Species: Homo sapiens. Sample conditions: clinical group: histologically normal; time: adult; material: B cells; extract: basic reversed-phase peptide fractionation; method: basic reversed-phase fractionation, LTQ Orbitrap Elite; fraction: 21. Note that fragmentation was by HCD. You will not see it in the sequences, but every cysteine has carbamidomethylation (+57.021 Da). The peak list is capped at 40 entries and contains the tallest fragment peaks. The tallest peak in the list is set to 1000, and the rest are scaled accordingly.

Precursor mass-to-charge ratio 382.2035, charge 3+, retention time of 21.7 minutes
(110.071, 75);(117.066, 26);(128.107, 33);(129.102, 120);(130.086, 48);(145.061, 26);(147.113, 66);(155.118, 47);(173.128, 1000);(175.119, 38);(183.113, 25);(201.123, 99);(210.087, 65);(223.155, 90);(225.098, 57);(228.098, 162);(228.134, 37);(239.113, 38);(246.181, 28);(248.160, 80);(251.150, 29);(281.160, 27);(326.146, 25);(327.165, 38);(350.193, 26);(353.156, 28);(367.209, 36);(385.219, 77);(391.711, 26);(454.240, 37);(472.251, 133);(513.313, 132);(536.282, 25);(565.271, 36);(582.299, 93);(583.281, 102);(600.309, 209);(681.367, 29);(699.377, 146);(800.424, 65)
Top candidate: SLGSTVQSHTK
ID confidence: very strong
Modified residues: none; Formula: C47H81N15O18; Bond coverage: 8 of 10; Neutral mass: 1143.589 Da; Stretches of unproven order: S1-L2, G3-S4
Peak labels: 173.13 is a2, 600.31 is y5, 699.38 is y6, 472.25 is y4, 129.10 is y1-18, 583.28 is y5-17, 201.12 is b2, 582.30 is y5-18, 248.16 is y2, 385.22 is y3, 110.07 is H immonium, 147.11 is y1, 800.42 is y7, 225.10 is SH internal, 130.09 is y1-17, 239.11 is HT internal, 327.17 is b4-18, 228.13 is VQ internal, 454.24 is y4-18, 367.21 is y3-18, 681.37 is y6-18, 353.16 is QSH internal, 145.06 is GS internal, 350.19 is y6(2+), 391.71 is y7-18(2+), 117.07 is GS-28 internal, 183.11 is b2-18, 326.15 is SHT internal